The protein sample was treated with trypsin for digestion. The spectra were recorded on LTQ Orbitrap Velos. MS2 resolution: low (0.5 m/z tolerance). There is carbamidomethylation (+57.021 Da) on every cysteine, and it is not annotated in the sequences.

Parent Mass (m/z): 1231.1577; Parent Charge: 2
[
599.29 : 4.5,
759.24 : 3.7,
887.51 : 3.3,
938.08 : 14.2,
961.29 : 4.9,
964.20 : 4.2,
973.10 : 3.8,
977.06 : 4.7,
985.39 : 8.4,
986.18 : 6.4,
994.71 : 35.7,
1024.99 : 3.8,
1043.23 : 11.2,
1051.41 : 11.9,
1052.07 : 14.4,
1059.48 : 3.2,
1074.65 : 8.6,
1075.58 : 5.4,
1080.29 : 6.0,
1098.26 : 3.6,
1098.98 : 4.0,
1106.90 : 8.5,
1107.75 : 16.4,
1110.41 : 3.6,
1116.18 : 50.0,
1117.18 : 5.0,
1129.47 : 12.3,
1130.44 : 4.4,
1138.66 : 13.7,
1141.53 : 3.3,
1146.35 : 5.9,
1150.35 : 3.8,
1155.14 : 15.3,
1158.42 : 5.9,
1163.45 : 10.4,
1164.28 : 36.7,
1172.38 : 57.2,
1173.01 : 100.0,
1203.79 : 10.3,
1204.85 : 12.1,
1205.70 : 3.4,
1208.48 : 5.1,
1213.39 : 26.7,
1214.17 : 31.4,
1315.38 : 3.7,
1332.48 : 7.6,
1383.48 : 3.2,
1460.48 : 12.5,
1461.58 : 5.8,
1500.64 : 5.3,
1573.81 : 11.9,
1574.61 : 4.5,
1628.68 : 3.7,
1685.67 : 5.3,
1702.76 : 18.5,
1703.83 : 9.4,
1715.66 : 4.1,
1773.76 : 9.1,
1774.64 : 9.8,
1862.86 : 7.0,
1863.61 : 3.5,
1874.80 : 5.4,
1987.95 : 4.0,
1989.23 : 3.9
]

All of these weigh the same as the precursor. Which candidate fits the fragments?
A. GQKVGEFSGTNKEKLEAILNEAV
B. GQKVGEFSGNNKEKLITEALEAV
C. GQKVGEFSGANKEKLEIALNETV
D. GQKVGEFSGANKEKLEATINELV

Pick D, GQKVGEFSGANKEKLEATINELV.

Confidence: 99%
Labelled peaks:
b6	599.29
y7	759.24
b18++	938.08
b10	961.29
b19++	994.71
y19++	1024.99
b20++	1051.41
y20++	1074.65
b21++	1116.18
y10	1129.47
y10 isotope	1130.44
y21++	1138.66
b22++	1173.01
b12	1203.79
b13-NH3	1315.38
b13	1332.48
b14	1460.48
b14 isotope	1461.58
y13	1500.64
b15	1573.81
y15	1628.68
b16-NH3	1685.67
b16	1702.76
b16 isotope	1703.83
y16	1715.66
b17	1773.76
b17 isotope	1774.64
y17	1862.86
b18	1874.80
b19	1987.95